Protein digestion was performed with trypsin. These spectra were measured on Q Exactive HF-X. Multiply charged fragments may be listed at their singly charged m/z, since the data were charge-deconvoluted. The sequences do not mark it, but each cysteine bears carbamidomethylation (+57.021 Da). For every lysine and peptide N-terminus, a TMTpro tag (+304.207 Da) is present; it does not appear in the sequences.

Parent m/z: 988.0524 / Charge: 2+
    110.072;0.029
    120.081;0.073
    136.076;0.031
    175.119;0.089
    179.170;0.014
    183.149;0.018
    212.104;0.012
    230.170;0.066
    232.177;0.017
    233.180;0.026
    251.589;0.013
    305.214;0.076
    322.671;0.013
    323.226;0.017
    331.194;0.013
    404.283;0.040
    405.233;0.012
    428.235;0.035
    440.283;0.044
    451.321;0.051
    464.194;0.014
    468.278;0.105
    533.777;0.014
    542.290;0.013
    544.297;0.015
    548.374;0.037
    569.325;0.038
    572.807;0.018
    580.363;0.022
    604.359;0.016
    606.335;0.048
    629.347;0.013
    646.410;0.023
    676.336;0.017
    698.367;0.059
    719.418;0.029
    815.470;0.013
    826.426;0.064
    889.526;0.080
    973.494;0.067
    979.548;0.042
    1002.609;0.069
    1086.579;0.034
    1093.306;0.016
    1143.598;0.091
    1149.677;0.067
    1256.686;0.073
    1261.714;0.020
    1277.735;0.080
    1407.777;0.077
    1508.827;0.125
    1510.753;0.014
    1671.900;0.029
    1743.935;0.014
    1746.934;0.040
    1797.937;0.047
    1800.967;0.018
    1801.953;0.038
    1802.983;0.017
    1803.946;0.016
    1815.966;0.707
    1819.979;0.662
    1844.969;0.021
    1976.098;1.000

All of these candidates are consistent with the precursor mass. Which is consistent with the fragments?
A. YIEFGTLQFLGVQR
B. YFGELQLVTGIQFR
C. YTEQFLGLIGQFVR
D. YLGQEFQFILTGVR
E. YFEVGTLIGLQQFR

Candidate C.

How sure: 99%
Peaks accounted for:
  120.081 immonium F
  136.076 immonium Y
  175.119 y1
  305.214 intact tag
  440.283 a1
  468.278 b1
  569.325 b2
  606.335 y5
  698.367 b3
  719.418 y6
  815.470 y7-NH3
  826.426 b4
  889.526 y8
  973.494 b5
  1002.609 y9
  1086.579 b6
  1143.598 b7
  1149.677 y10
  1256.686 b8
  1277.735 y11